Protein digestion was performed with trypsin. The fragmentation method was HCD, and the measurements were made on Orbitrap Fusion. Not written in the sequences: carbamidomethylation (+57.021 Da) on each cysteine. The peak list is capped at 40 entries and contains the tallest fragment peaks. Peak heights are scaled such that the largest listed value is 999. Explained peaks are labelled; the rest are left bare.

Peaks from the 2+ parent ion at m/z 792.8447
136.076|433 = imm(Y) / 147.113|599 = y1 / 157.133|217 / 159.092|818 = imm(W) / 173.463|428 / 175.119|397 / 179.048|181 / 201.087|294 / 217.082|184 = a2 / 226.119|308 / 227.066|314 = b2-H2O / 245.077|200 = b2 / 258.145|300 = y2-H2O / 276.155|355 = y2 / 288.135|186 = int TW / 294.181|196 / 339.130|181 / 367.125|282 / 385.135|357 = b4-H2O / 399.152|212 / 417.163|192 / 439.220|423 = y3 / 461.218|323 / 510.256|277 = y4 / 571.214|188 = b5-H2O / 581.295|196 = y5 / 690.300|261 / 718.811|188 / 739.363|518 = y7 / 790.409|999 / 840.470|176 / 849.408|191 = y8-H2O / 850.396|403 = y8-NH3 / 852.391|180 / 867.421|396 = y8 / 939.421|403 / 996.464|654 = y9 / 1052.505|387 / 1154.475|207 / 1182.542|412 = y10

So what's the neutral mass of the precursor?
Applying (m/z − 1.00728) × 2 yields 1583.675 Da.

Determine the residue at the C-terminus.
The residue is lysine (K).

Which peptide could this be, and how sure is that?
EDGTWEQGTAAYEK
Est. probability: 0.99
Alternative assignments: -

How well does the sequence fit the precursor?
Calculated m/z: 792.8443; error: +0.5 ppm.

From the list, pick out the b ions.
b2.